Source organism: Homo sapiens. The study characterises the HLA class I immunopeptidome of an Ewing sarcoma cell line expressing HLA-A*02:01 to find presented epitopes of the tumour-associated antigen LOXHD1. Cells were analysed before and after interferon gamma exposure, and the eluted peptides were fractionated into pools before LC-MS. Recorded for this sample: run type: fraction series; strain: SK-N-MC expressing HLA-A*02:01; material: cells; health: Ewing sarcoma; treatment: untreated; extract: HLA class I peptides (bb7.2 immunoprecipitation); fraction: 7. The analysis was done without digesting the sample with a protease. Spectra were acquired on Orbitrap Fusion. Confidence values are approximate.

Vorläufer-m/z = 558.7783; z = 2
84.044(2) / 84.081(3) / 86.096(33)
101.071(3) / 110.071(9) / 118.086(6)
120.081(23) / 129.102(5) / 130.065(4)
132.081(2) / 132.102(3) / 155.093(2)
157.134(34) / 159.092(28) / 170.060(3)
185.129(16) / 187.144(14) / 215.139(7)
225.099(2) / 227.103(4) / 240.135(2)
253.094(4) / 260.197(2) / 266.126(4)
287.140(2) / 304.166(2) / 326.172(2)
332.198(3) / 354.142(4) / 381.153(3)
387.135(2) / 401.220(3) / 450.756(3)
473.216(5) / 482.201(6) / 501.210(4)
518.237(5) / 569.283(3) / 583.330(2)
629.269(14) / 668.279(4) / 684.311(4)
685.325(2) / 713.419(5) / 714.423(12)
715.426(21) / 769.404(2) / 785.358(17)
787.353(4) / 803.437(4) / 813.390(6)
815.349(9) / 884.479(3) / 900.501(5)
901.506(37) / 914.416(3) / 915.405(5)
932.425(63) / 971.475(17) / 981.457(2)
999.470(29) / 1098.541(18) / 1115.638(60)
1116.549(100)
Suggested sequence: ALFTDHQWV
Conf.: very high
Modifications: none
Chemical formula: C53H73N13O14
Precursor mass error: +1.8 ppm
Intensity explained: 61%
Cleavages seen: 7 of 8
Precursor neutral mass: 1115.542 Da
Order not shown by the fragments: A1-L2
Annotated peaks: immonium Q-NH3 84.044, immonium L/I 86.096, immonium Q 101.071, immonium H 110.071, y1 118.086, immonium F 120.081, a2 157.134, immonium W 159.092, b2 185.129, internal DH-CO 225.099, internal DH 253.094, internal HQ 266.126, y2 304.166, b3 332.198, internal TDH 354.142, internal DHQ 381.153, internal TDHQ 482.201, internal FTDH 501.210, y4 569.283, y5 684.311, b6 685.325, y6 785.358, b7 813.390, y7-H2O 914.416, y7-NH3 915.405, y7 932.425, a8 971.475, b8-H2O 981.457, b8 999.470, prec 1116.549